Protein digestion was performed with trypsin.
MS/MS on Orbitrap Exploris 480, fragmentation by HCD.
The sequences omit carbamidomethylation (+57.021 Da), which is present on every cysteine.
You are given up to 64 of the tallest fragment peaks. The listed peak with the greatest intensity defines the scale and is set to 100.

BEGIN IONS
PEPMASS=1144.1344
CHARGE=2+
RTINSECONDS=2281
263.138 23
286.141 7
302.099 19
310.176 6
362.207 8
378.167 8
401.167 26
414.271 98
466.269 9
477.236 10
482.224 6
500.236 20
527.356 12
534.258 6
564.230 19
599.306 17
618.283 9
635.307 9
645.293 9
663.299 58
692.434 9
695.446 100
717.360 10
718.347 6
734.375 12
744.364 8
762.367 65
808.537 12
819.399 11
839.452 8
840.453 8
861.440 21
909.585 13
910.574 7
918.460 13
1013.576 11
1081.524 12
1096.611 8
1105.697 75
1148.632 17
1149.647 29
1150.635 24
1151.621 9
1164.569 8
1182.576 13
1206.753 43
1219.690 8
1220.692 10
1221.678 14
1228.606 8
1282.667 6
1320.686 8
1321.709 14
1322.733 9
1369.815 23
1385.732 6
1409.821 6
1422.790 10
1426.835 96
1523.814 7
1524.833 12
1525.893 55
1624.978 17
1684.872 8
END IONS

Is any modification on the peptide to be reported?
No.

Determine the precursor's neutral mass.
The calculation (m/z − 1.00728) × 2 returns 2286.254 Da.

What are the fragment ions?
414.271 y4; 527.356 y5; 695.446 y7; 808.537 y8; 909.585 y9; 1105.697 y11; 1206.753 y12; 1369.815 y13; 1426.835 y14; 1525.893 y15; 1624.978 y16; 263.138 b2; 362.207 b3; 477.236 b4; 534.258 b5; 663.299 b6; 762.367 b7; 861.440 b8; 918.460 b9; 1081.524 b10; 1182.576 b11; 1409.821 y14-NH3; 645.293 b6-H2O; 744.364 b7-H2O; 1164.569 b11-H2O; 635.307 a6; 734.375 a7; 286.141 internal GEV; 302.099 internal DGE; 378.167 internal YVD; 401.167 internal VDGE

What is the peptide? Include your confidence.
VYVDGEVVGYTPVTLPALPIGK
How sure: very high, 99%